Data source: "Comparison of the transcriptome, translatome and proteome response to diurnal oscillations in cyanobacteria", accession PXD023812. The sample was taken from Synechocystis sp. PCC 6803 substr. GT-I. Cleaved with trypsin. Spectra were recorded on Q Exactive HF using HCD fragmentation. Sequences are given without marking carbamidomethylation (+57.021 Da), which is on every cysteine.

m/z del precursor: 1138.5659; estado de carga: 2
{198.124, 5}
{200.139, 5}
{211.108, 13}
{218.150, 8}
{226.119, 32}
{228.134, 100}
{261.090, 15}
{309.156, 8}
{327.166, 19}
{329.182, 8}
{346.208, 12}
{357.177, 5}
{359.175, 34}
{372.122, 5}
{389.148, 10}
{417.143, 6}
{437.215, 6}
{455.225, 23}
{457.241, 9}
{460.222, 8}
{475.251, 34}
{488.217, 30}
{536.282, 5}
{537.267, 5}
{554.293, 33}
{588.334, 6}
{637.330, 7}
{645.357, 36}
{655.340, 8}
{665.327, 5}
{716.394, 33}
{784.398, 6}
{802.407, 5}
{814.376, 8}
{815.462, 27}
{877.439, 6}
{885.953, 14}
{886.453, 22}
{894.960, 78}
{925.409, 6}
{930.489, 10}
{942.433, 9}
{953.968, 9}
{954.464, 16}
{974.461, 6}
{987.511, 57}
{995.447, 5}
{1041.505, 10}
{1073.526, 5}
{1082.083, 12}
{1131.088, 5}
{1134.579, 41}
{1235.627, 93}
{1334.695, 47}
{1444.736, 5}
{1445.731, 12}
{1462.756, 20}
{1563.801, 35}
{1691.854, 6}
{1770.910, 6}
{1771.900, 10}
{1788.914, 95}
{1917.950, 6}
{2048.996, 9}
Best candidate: VQMEPQTQVTFGDVAGIEQAK - 0.99
Molecular formula: C98H158N26O34S
Error: +0.8 ppm
Bonds covered: 18 of 20
Protein: ATP-dependent zinc metalloprotease FtsH 3 (ftsH3, P72991)
Organism: Synechocystis sp.
Neutral mass: 2275.117 Da
Residues whose order the peaks leave open: V1-Q2, A20-K21
Marked peaks: 218.150 [y2+], 346.208 [y3+], 475.251 [y4+], 588.334 [y5+], 645.357 [y6+], 716.394 [y7+], 815.462 [y8+], 930.489 [y9+], 987.511 [y10+], 1134.579 [y11+], 1235.627 [y12+], 1334.695 [y13+], 1462.756 [y14+], 1563.801 [y15+], 1691.854 [y16+], 1788.914 [y17+], 894.960 [y17++], 1917.950 [y18+], 2048.996 [y19+], 228.134 [b2+], 359.175 [b3+], 488.217 [b4+], 814.376 [b7+], 942.433 [b8+], 1041.505 [b9+], 329.182 [y3-NH3+], 457.241 [y4-H2O+], 1444.736 [y14-H2O+], 1445.731 [y14-NH3+], 1770.910 [y17-H2O+], 1771.900 [y17-NH3+], 885.953 [y17-H2O++], 886.453 [y17-NH3++], 211.108 [b2-NH3+], 925.409 [b8-NH3+], 200.139 [a2+], 460.222 [a4+], 198.124 [int(PQ-CO)], 226.119 [int(PQ)], 261.090 [int(ME)], 309.156 [int(PQT-H2O)], 327.166 [int(PQT)], 389.148 [int(QME)], 455.225 [int(PQTQ)], 554.293 [int(PQTQV)], 655.340 [int(PQTQVT)]